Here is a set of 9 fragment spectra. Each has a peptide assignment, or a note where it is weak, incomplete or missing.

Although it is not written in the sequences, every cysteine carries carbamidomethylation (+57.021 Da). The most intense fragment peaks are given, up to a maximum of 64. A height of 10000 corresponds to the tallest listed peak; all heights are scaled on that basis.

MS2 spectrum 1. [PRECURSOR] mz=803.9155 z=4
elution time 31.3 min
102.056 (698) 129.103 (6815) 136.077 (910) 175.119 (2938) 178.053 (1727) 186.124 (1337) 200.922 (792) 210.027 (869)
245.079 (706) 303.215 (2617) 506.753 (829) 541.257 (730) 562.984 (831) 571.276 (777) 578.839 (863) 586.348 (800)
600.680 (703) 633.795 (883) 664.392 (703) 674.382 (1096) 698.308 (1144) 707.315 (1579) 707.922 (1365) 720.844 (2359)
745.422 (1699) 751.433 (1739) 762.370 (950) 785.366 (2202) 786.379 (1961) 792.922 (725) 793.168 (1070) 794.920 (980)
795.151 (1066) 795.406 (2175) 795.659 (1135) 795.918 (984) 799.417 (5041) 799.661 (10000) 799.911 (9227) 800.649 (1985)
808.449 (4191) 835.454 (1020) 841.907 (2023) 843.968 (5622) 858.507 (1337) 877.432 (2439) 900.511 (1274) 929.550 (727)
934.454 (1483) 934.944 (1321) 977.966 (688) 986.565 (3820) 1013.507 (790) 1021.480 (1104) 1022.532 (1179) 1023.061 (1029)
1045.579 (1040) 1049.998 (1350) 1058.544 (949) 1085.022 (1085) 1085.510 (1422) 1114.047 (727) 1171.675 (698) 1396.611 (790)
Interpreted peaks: {"y1 +R": 175.119, "y12^2": 664.392, "y13^2 +S": 707.922, "y14^2 +S": 751.433, "y15^2 +N": 808.449, "y16^2 +A": 843.968, "y16^3": 562.984, "y17^2 +I": 900.511, "y17^3": 600.680, "y19^2 +DE": 1022.532, "b12^2": 707.315, "b28^3": 1013.507, "y16-NH3^2": 835.454, "b9-NH3^2": 541.257, "b11-H2O^2": 633.795, "b12-NH3": 1396.611, "b12-H2O^2": 698.308, "precursor-H2O^4": 799.417, "precursor-NH3^4": 799.661, "Imm-E": 102.056, "precursor-NH3^4 13C": 799.911}
Possible identities:
1) QAQQERDELADEIANSSGKGALALEEKRR (fairly high, 90%)
Explained intensity: 46%
Precursor neutral mass: 3211.633 Da

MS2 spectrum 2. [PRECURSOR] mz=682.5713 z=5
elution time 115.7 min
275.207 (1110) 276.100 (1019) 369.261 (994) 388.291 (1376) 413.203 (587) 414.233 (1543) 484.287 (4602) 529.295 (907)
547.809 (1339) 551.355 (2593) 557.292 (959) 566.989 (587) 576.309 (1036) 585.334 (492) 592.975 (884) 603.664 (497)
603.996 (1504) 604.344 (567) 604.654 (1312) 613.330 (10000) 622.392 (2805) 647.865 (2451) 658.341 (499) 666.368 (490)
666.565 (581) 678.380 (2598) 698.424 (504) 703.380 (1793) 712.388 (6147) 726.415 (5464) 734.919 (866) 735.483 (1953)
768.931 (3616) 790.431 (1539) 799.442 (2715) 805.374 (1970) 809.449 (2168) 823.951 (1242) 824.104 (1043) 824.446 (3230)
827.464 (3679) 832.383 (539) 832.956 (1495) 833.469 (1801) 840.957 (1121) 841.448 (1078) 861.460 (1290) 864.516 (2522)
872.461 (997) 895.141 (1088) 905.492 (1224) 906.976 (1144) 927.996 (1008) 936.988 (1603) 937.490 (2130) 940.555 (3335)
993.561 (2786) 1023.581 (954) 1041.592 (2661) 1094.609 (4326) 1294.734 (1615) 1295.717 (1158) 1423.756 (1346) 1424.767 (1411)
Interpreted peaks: {"y2 +KK": 275.207, "y3 +L": 388.291, "y4 +Y": 551.355, "y5 +A": 622.392, "y6 +L": 735.483, "y7 +E": 864.516, "y8 +E": 993.561, "y9 +T": 1094.609, "y9^2": 547.809, "y10^2 +L": 604.344, "y11 +S": 1294.734, "y11^2": 647.865, "y12 +E": 1423.756, "y12^2": 712.388, "y13^2 +I": 768.931, "y14^2 +Q": 832.956, "y15^3 +M[+15.9949]": 604.654, "y22^3": 861.460, "y23^3 +T": 895.141, "b3 +RVL": 369.261, "b4 +D": 484.287, "b5 +E": 613.330, "b6 +L": 726.415, "b7 +T": 827.464, "b7^2": 414.233, "b8 +L": 940.555, "b9 +T": 1041.592, "b12^2 +KAD": 678.380, "b13^2 +L": 734.919, "b14^2 +E": 799.442, "b16^2 +M[+15.9949]Q": 936.988, "y12-H2O^2": 703.380, "y14-H2O^2": 823.951, "y14-NH3^2": 824.446, "b7-H2O": 809.449, "b9-H2O": 1023.581, "b14-H2O^2": 790.431, "a5": 585.334, "a6": 698.424, "internal-M[+15.9949]Q": 276.100, "b16^2 13C": 937.490, "y12 13C": 1424.767}
Possible identities:
1) RVLDELTLTKADLEM[+15.9949]QIESLTEELAYLKK (high, 99%)
Explained intensity: 82%
Precursor neutral mass: 3407.820 Da

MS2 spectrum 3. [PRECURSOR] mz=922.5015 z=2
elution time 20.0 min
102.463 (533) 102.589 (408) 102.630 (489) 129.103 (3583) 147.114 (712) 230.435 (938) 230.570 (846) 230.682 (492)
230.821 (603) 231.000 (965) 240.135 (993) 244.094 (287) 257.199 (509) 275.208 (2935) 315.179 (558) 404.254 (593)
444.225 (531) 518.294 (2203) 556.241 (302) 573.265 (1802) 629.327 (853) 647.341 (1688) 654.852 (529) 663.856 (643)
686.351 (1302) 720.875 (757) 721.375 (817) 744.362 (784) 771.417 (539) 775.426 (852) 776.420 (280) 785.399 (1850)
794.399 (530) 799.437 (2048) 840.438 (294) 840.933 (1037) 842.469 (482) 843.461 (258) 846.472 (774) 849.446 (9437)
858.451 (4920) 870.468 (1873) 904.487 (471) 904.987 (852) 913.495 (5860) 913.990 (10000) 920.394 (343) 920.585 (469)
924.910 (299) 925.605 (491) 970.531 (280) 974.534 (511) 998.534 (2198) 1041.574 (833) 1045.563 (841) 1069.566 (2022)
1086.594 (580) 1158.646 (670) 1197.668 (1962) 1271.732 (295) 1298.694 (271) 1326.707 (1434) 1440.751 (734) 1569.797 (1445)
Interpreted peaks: {"y1 +K": 147.114, "y2 +K": 275.208, "y3 +E": 404.254, "y4 +N": 518.294, "y5 +E": 647.341, "y6 +K": 775.426, "y7 +A": 846.472, "y8 +Q": 974.534, "y9 +A": 1045.563, "y10 +L": 1158.646, "y11 +I": 1271.732, "y14^2 +REE": 843.461, "b3 +ASR": 315.179, "b4 +E": 444.225, "b5 +E": 573.265, "b6 +I": 686.351, "b7 +L": 799.437, "b8 +A": 870.468, "b9 +Q": 998.534, "b10 +A": 1069.566, "b11 +K": 1197.668, "b12 +E": 1326.707, "b12^2": 663.856, "b13 +N": 1440.751, "b13^2": 720.875, "b14 +E": 1569.797, "b14^2": 785.399, "b15^2 +K": 849.446, "y1-H2O": 129.103, "y2-H2O": 257.199, "y5-H2O": 629.327, "b5-NH3": 556.241, "b12-H2O^2": 654.852, "b15-H2O^2": 840.438, "b15-NH3^2": 840.933, "a9": 970.531, "a10": 1041.574, "precursor-H2O^2": 913.495, "precursor-NH3^2": 913.990, "internal-EN": 244.094, "b13^2 13C": 721.375}
Possible identities:
1) ASREEILAQAKENEKK (high, 99%)
Explained intensity: 79%
Precursor neutral mass: 1842.988 Da

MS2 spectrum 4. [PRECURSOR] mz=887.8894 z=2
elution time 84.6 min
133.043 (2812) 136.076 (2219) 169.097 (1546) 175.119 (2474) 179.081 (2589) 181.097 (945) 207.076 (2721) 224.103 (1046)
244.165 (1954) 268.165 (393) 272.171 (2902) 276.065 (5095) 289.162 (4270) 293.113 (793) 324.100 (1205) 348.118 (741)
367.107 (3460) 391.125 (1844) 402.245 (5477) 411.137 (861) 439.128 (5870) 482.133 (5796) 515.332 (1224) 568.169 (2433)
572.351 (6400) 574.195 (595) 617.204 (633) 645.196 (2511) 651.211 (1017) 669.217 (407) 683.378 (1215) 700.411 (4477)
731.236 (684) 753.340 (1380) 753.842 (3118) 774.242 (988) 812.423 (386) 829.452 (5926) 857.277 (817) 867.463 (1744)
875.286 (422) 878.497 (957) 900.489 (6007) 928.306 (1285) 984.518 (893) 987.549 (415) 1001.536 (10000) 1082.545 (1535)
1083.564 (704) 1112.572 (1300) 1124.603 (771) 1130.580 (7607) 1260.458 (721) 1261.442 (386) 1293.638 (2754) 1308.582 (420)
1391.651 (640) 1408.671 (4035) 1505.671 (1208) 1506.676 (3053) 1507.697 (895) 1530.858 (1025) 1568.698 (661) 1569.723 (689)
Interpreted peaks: {"y1 +R": 175.119, "y2 +N": 289.162, "y3 +L": 402.245, "y4 +L": 515.332, "y5 +G": 572.351, "y6 +Q": 700.411, "y7 +E": 829.452, "y8 +A": 900.489, "y9 +T": 1001.536, "y10 +E": 1130.580, "y11 +Y": 1293.638, "y12 +D": 1408.671, "y13 +C": 1568.698, "b1 +[+43.0058]-Y": 207.076, "b2 +C": 367.107, "b3 +D": 482.133, "b4 +Y": 645.196, "b5 +E": 774.242, "b6 +T": 875.286, "y6-NH3": 683.378, "y7-NH3": 812.423, "y9-NH3": 984.518, "y10-H2O": 1112.572, "y12-NH3": 1391.651, "b6-H2O": 857.277, "b7-H2O": 928.306, "a1": 179.081, "a4": 617.204, "internal-CD": 276.065, "internal-YE": 293.113, "internal-CDY": 439.128, "internal-CDYE": 568.169, "Imm-C(cam)": 133.043, "Imm-Y": 136.076}
Possible identities:
1) [+43.0058]-YCDYETAEQGLLNR (high, 99%)
Explained intensity: 75%
Precursor neutral mass: 1773.764 Da

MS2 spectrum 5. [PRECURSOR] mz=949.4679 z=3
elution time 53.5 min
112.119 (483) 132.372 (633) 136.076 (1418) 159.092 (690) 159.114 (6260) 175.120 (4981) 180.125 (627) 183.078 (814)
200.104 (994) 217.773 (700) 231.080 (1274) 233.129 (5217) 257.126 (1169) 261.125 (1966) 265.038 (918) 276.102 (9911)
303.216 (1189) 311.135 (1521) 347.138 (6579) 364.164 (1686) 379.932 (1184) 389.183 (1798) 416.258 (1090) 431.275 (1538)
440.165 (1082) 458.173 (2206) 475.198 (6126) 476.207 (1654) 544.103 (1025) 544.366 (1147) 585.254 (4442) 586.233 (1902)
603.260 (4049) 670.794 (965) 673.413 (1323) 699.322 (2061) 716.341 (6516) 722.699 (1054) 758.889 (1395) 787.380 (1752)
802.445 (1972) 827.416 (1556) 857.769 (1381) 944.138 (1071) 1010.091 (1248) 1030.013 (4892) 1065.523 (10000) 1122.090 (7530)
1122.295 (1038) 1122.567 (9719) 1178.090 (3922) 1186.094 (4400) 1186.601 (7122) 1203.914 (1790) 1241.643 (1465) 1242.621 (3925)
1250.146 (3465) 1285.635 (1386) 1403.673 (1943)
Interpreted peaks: {"y1 +R": 175.120, "y2 +K": 303.216, "y3 +Q": 431.275, "y4 +L": 544.366, "y6 +EE": 802.445, "y11": 1403.673, "y12^2 +L": 758.889, "y13^2 +H": 827.416, "y16^2 +YEI": 1030.013, "y17^2 +A": 1065.523, "y18^2 +I": 1122.090, "y19^2 +Q": 1186.094, "y20^2 +Q": 1250.146, "y21^2 +A": 1285.635, "b3 +SGM": 276.102, "b4 +A": 347.138, "b5 +Q": 475.198, "b6 +Q": 603.260, "b7 +I": 716.341, "b8 +A": 787.380, "b5-NH3": 458.173, "b6-H2O": 585.254, "b6-NH3": 586.233, "b7-NH3": 699.322, "internal-AQ": 200.104, "internal-QQ": 257.126, "Imm-Y": 136.076, "y19^2 13C": 1186.601}
Possible identities:
1) SGMAQQIAYEIHLEQQSEEELQKR as its M+1 isotope (fairly high, 90%)
Explained intensity: 64%
Precursor neutral mass: 2845.382 Da (M+1 peak)

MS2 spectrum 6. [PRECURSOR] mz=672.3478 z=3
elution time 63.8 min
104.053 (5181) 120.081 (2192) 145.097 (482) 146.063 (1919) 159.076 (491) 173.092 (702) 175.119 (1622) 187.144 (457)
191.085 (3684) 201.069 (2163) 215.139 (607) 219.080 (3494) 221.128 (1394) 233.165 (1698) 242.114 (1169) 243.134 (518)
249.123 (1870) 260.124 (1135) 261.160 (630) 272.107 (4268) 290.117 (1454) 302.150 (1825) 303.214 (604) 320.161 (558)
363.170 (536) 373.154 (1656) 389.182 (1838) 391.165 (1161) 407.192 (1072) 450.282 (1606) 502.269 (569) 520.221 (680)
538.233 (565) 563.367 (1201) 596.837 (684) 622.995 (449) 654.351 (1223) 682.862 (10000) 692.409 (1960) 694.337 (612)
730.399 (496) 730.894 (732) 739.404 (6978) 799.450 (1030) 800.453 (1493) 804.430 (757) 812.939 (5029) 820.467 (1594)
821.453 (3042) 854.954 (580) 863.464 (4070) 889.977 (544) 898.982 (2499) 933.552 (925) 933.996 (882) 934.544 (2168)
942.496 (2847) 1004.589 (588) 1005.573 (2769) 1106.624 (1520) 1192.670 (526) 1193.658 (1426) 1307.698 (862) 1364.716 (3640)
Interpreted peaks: {"y1 +R": 175.119, "y2 +K": 303.214, "y3 +F": 450.282, "y4 +L": 563.367, "y5 +E": 692.409, "y6 +Q[+0.9840]": 821.453, "y7 +I": 934.544, "y8 +A": 1005.573, "y9 +T": 1106.624, "y10 +S": 1193.658, "y11 +N": 1307.698, "y11^2": 654.351, "y12 +G": 1364.716, "y12^2": 682.862, "y13^2 +I": 739.404, "y14^2 +F": 812.939, "y15^2 +T": 863.464, "y16^2 +A": 898.982, "y17^2 +S": 942.496, "b2 +MS": 219.080, "b3 +A": 290.117, "b4 +T": 391.165, "b5 +F": 538.233, "y6-NH3": 804.430, "y13-H2O^2": 730.399, "y13-NH3^2": 730.894, "y15-NH3^2": 854.954, "y16-H2O^2": 889.977, "b2-H2O": 201.069, "b3-H2O": 272.107, "b4-H2O": 373.154, "b5-H2O": 520.221, "a2": 191.085, "a4": 363.170, "internal-AT-CO": 145.097, "internal-SA": 159.076, "internal-AT": 173.092, "internal-IQ[+0.9840]-CO": 215.139, "internal-TF-CO": 221.128, "internal-FI-CO": 233.165, "internal-SAT-H2O": 242.114, "internal-IQ[+0.9840]": 243.134, "internal-TF": 249.123, "internal-SAT": 260.124, "internal-FI": 261.160, "internal-ATF-H2O": 302.150, "internal-ATF": 320.161, "internal-SATF": 407.192, "Imm-M": 104.053, "Imm-F": 120.081}
Possible identities:
1) MSATFIGNSTAIQ[+0.9840]ELFKR (medium, 75%)
2) MSATFIGN[+0.9840]STAIQELFKR (very low, 25%)
Precursor neutral mass: 2014.022 Da

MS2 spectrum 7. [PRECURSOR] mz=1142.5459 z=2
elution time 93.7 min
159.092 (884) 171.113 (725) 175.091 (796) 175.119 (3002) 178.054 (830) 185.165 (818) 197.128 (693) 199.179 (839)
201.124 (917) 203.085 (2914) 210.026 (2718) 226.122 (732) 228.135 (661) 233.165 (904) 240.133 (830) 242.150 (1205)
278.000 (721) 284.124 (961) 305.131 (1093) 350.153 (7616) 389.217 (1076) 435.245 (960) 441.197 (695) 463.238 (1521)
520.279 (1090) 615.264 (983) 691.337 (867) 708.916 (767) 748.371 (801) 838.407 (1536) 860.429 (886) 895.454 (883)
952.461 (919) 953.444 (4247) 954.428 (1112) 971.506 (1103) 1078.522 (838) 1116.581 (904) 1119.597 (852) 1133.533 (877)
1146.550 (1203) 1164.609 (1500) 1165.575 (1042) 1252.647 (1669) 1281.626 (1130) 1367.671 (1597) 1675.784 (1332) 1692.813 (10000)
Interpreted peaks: {"y3 +NQK": 389.217, "y6 +STN": 691.337, "y7 +F": 838.407, "y8 +D": 953.444, "y10 +LV": 1165.575, "y15": 1692.813, "b2 +AM": 203.085, "b3 +F": 350.153, "b4 +L": 463.238, "y15-NH3": 1675.784, "a2": 175.091, "a4": 435.245, "precursor-NH3^2": 1133.533, "internal-SL": 201.124, "internal-LQ": 242.150, "internal-PDLD": 441.197}
Possible identities:
1) AMFLQPDLDSLVDFSTNNQK as its M+1 isotope (low, 60%)
2) AMFLQ[+0.9840]PDLDSLVDFSTNNQK (very low, 30%)
Precursor neutral mass: 2283.077 Da (M+1 peak)

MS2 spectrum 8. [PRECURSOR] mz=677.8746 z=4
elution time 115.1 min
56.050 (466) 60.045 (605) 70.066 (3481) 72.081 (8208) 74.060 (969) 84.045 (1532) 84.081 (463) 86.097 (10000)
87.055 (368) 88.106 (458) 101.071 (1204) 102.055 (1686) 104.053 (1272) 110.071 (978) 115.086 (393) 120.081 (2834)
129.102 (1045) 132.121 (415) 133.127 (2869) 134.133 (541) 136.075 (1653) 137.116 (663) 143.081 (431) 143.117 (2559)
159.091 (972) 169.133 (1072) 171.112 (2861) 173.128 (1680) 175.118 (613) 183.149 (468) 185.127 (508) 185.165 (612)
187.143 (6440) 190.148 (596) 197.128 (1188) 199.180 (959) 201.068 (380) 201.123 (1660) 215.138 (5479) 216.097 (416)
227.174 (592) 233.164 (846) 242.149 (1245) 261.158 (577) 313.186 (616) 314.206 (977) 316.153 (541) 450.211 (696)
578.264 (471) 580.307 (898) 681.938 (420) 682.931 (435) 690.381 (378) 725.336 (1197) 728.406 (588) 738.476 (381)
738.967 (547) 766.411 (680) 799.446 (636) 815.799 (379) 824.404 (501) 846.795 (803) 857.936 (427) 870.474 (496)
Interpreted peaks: {"y1 +R": 175.118, "y15^2": 857.936, "y18^3 +IIK": 690.381, "y20^3 +DL": 766.411, "y23^3 +AAV": 846.795, "y24^3 +A": 870.474, "b2 +VA": 171.112, "b3 +A": 242.149, "b4 +A": 313.186, "a2": 143.117, "Imm-S": 60.045, "Imm-V": 72.081, "Imm-E-H2O": 84.045, "Imm-K-NH3": 84.081, "Imm-L/I": 86.097, "Imm-Q": 101.071, "Imm-E": 102.055, "Imm-H": 110.071, "Imm-F": 120.081}
Possible identities:
1) VAAAVDLIIKSHQGLDRQELSFAAR (fairly high, 90%)
Explained intensity: 44%
Precursor neutral mass: 2707.469 Da

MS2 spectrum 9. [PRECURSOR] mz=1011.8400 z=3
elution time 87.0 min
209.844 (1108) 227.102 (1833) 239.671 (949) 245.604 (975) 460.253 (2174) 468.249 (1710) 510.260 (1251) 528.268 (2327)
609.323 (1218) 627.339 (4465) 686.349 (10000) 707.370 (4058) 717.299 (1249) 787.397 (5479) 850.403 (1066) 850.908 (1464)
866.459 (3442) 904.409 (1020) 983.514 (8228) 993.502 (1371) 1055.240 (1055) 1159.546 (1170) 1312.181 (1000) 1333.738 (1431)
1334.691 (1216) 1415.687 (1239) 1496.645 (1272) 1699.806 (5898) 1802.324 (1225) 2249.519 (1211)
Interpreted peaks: {"y4": 460.253, "y6 +PE": 686.349, "y7 +T": 787.397, "y9 +PV": 983.514, "y16": 1699.806, "y16^2": 850.403, "b5": 528.268, "b6 +V": 627.339, "b9 +PAA": 866.459, "b5-H2O": 510.260, "b6-H2O": 609.323, "internal-PE": 227.102, "internal-PELQ": 468.249, "y16^2 13C": 850.908}
Possible identities:
1) TPETVVPAAPELQPSTSTDQPVTPEPTSR as its M+1 isotope (medium, 80%)
2) TPETVVPAAPELQ[+0.9840]PSTSTDQPVTPEPTSR (very low, 10%)
Precursor neutral mass: 3032.498 Da (M+1 peak)

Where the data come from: Sample from Homo sapiens. The proteins underwent trypsin digestion. MS2 fragmentation method: HCD.